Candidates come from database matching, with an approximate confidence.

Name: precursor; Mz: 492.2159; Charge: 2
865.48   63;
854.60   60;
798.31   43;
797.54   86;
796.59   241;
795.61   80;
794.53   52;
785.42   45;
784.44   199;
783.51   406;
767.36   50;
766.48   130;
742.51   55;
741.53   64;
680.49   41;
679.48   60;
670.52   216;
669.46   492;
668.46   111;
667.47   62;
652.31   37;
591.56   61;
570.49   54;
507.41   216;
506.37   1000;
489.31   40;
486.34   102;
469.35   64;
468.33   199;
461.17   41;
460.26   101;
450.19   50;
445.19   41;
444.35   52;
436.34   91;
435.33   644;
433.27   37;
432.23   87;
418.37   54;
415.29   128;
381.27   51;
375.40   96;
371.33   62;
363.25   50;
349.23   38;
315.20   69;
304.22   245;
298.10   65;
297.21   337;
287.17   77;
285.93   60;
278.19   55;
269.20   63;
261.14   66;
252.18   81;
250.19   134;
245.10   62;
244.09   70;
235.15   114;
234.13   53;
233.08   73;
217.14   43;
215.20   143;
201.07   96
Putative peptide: EANYAMER (confidence 0.99)
Modifications: none | Chemical formula: C40H62N12O15S | Theoretical neutral mass: 982.4178 Da | Error: -0.6 ppm | Share of listed intensity explained: 57% | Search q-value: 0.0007 | Observed mass: 982.417 Da | Residues whose order the peaks leave open: E7-R8
Fragment assignments:
b_2 201.07
b_3-H2O 297.21
y_2 304.22
b_3 315.20
y_3-NH3 418.37
y_3 435.33
y_3 isotope 436.34
b_4-H2O 460.26
y_4-NH3 489.31
y_4 506.37
y_4 isotope 507.41
y_5 669.46
y_5 isotope 670.52
y_6-NH3 766.48
y_6-NH3 isotope 767.36
y_6 783.51
y_6 isotope 784.44
y_7 854.60

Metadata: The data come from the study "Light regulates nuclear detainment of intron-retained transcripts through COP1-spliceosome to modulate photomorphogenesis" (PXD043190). The analysed material came from Arabidopsis thaliana. Sample details: genotype: DCS4 overexpression (Flag tag); treatment: immunoprecipitation bait DCS4 (Flag tag). Proteolytic enzyme: trypsin. Fragmentation by HCD; spectra measured on Orbitrap Fusion. Fragments were measured at unit resolution, so match them within 0.5 m/z.